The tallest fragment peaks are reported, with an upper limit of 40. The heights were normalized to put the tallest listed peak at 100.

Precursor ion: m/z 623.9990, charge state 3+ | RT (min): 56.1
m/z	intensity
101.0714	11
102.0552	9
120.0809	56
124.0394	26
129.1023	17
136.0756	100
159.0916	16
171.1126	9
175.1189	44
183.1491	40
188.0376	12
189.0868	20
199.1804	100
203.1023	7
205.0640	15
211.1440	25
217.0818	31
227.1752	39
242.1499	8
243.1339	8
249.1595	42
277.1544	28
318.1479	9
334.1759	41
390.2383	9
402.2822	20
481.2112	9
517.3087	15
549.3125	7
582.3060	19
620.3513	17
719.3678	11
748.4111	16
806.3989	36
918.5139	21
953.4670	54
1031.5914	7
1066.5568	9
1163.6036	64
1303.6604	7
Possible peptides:
1. IIYLGM(+15.99)PLFSSDDVKR [99%]
Elemental formula: C85H136N20O25S
Matched intensity: 77%
Bond coverage: 10 of 15
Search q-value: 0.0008
Organism: Synechococcus elongatus
Residues whose order the peaks leave open: L4-M6, S11-D12, V14-K15
Peak assignments: 120.0809: immonium F | 136.0756: immonium Y | 171.1126: internal LG | 175.1189: y1 | 183.1491: internal PL-CO | 199.1804: a2 | 205.0640: internal GM(+15.99) | 211.1440: internal PL | 227.1752: b2 | 249.1595: internal IY-CO | 277.1544: internal IY | 318.1479: internal LGM(+15.99) | 334.1759: internal YLG | 390.2383: b3 | 402.2822: y3 | 481.2112: internal YLGM(+15.99) | 517.3087: y4 | 582.3060: y10^2 | 719.3678: y6 | 806.3989: y7 | 953.4670: y8 | 1066.5568: y9 | 1163.6036: y10 | 1303.6604: y12-CH4SO

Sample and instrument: The sample is from Synechococcus elongatus PCC 7942 = FACHB-805. Experimental condition: strain: PCC 7942; material: isolated thylakoid membranes; genotype: wild type; medium: BG11; treatment: growth light (40 µmol photons m-2 s-1); time: 14 days. The proteins were cleaved with trypsin. Spectra from Q Exactive.